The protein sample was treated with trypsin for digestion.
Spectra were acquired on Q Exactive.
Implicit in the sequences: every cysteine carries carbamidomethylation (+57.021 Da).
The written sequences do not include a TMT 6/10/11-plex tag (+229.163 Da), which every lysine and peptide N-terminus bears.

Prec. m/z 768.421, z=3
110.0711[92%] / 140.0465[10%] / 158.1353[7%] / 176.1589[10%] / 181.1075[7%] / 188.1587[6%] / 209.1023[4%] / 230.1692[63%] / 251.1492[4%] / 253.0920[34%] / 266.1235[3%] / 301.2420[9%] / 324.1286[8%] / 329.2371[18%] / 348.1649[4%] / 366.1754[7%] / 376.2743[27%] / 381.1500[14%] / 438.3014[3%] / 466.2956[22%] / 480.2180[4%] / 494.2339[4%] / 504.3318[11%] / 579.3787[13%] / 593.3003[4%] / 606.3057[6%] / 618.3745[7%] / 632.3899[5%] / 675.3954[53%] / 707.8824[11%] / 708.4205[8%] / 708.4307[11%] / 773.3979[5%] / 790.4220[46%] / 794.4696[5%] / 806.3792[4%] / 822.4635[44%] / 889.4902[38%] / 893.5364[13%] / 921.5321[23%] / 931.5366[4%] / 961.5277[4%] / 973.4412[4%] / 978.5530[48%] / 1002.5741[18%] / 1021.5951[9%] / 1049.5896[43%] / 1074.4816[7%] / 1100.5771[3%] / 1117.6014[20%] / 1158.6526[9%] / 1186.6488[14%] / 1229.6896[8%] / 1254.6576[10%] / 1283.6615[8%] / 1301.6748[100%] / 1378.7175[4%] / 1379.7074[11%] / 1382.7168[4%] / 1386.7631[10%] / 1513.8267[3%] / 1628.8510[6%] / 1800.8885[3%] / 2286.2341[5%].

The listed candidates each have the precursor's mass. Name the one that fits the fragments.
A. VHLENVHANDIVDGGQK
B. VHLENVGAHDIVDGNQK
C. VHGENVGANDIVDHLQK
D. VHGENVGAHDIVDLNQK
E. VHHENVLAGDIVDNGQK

Option B: VHLENVGAHDIVDGNQK. Number of matched b and y ions: 10 for A, 23 for B, 4 for C, 5 for D and 14 for E.

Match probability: 99%
Peak annotations: H immonium (110.0711), int AH-CO (181.1075), int AH (209.1023), intact tag (230.1692), int HL (251.1492), int HD (253.0920), int GAH (266.1235), a1 (301.2420), int AHD (324.1286), b1 (329.2371), int HDI (366.1754), y1 (376.2743), int GAHD (381.1500), a2 (438.3014), b2 (466.2956), int HLEN (494.2339), y2 (504.3318), b3 (579.3787), y3 (618.3745), y4 (675.3954), b11^2 (707.8824), b4 (708.4205), y5-NH3 (773.3979), y5 (790.4220), a5 (794.4696), b5 (822.4635), y6 (889.4902), a6 (893.5364), b6 (921.5321), b7-NH3 (961.5277), b7 (978.5530), y7 (1002.5741), a8 (1021.5951), b8 (1049.5896), y8-NH3 (1100.5771), y8 (1117.6014), a9 (1158.6526), b9 (1186.6488), y9 (1254.6576), b10-H2O (1283.6615), b10 (1301.6748), y11 (1382.7168), b12 (1513.8267), b13 (1628.8510)